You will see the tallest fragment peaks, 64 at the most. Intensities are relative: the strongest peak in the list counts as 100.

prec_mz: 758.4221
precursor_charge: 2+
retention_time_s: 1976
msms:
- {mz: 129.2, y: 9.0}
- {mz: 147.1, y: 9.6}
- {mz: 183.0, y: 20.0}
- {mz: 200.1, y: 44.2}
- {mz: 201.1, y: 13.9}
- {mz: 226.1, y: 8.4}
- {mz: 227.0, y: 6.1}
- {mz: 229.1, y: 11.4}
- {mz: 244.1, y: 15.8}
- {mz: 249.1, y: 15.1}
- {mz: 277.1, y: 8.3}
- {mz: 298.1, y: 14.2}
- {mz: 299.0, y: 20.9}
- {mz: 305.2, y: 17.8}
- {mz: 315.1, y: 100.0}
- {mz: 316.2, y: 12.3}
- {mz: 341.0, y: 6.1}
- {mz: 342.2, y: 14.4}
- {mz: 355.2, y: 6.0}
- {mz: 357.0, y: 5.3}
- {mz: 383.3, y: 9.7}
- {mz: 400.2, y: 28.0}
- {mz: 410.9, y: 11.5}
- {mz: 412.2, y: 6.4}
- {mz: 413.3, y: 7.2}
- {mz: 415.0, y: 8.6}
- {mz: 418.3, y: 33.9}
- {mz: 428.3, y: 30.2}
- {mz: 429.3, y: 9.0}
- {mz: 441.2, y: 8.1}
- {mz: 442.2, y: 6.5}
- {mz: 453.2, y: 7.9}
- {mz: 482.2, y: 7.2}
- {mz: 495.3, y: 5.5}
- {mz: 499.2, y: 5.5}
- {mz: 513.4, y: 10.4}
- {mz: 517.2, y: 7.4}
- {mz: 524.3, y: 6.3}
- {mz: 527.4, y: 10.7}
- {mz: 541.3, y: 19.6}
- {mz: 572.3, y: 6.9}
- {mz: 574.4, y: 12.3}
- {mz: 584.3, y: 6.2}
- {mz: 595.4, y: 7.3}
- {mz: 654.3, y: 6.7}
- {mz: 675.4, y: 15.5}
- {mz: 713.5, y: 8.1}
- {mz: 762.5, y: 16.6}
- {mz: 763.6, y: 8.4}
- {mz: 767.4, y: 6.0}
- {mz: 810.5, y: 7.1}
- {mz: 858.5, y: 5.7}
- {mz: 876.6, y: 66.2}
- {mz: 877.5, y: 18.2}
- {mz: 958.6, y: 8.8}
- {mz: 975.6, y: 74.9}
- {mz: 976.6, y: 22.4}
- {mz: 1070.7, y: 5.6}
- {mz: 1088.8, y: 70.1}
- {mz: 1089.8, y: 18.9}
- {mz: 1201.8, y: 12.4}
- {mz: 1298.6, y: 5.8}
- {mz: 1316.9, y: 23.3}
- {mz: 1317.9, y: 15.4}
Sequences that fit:
1. AQDILVNSTGVIGTK	99%
Chemical formula: C65H114N18O23; Calculated monoisotopic mass: 1514.8304 Da; Mass error: -0.5 ppm; Matched intensity: 72%; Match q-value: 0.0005; Protein's organism: Ruminiclostridium cellulolyticum
Marked peaks: 315.1 -> b3; 975.6 -> y10; 1088.8 -> y11; 876.6 -> y9; 200.1 -> b2; 418.3 -> y4; 428.3 -> b4; 400.2 -> a4; 1316.9 -> y13; 976.6 -> y10 M+1; 183.0 -> b2-NH3; 541.3 -> b5; 1089.8 -> y11 M+1; 877.5 -> y9 M+1; 305.2 -> y3; 762.5 -> y8; 675.4 -> y7; 1317.9 -> y13 M+1; 298.1 -> b3-NH3; 1201.8 -> y12; 574.4 -> y6; 513.4 -> a5; 147.1 -> y1; 429.3 -> b4 M+1; 129.2 -> y1-H2O; 958.6 -> y10-NH3; 763.6 -> y8 M+1; 517.2 -> y5; 524.3 -> b5-NH3; 858.5 -> y9-H2O; 1070.7 -> y11-H2O

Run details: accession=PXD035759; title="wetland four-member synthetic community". The sample: organism: Ruminiclostridium cellulolyticum + Desulfovibrio vulgaris + Methanospirillum hungatei + Methanosaeta concilii; strain: H10 + Hildenborough + JF-1 + GP6; material: cells (quad-culture cell pellet); medium: modified VM medium with 10 g/L cellulose. The digesting enzyme was trypsin. Which instrument and fragmentation? LTQ Orbitrap Elite and HCD. The fragment scans are low resolution (about ±0.5 m/z).